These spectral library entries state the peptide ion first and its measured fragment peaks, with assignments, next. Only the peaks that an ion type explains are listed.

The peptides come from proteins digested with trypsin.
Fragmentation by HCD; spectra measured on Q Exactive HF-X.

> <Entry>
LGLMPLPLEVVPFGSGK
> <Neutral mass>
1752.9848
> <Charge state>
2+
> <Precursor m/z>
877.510
|m/z|abundance|annotation|
|:-:|:-:|:-:|
|104.05|6|imm M|
|171.11|6|b2|
|183.15|18|int(PL-CO)|
|211.15|17|int(PL)|
|284.20|100|b3|
|302.16|9|int(GLM)|
|342.19|8|int(LMP)|
|387.25|8|a4|
|415.24|12|b4|
|439.26|6|int(PLEV)|
|512.30|9|b5|
|538.33|7|int(PLEVV)|
|565.32|49|y11(2+)|
|592.32|75|y6|
|625.38|12|b6|
|649.40|9|int(PLPLEV)|
|670.39|12|y13(2+)|
|691.38|11|y7|
|735.91|12|y14(2+)|
|790.45|9|y8|
|919.50|12|y9|
|1129.64|69|y11|
|1339.78|65|y13|
Reliability: very high, 99%

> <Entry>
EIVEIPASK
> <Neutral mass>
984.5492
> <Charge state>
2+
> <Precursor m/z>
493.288
|m/z|abundance|annotation|
|:-:|:-:|:-:|
|102.06|10|a1|
|129.10|33|y1-H2O|
|130.09|18|y1-NH3|
|147.11|39|y1|
|201.13|10|int(VE-CO)|
|215.14|70|a2|
|216.14|8|y2-H2O|
|225.13|7|b2-H2O|
|229.12|27|int(VE)|
|234.15|20|y2|
|243.14|18|b2|
|256.13|7|int(PAS)|
|324.20|14|b3-H2O|
|384.23|8|y4-H2O|
|402.24|100|y4|
|453.24|6|b4-H2O|
|515.33|27|y5|
|626.36|10|y6-H2O|
|644.37|31|y6|
|743.44|29|y7|
Reliability: very high, 99%

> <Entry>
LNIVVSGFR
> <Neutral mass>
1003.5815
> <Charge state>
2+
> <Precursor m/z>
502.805
|m/z|abundance|annotation|
|:-:|:-:|:-:|
|120.08|17|imm F|
|175.12|17|y1|
|200.14|16|a2|
|211.11|15|b2-NH3|
|228.14|100|b2|
|341.22|24|b3|
|379.21|8|y3|
|466.25|30|y4|
|565.32|76|y5|
|664.39|81|y6|
|777.47|51|y7|
|891.51|13|y8|
Reliability: very high, 99%

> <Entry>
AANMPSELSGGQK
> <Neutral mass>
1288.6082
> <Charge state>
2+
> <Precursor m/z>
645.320
|m/z|abundance|annotation|
|:-:|:-:|:-:|
|115.09|6|a2|
|129.10|17|y1-H2O|
|130.09|3|y1-NH3|
|143.08|12|b2|
|147.11|8|y1|
|186.09|4|int(AN)|
|218.10|9|int(NM-CO)|
|246.09|4|int(NM)|
|257.13|73|b3|
|388.17|5|b4|
|389.21|5|y4|
|451.74|15|y9(2+)|
|476.25|10|y5|
|589.34|6|y6|
|718.38|4|y7|
|805.42|11|y8|
|884.46|4|y9-H2O|
|902.47|100|y9|
|1033.51|7|y10|
Reliability: very high, 99%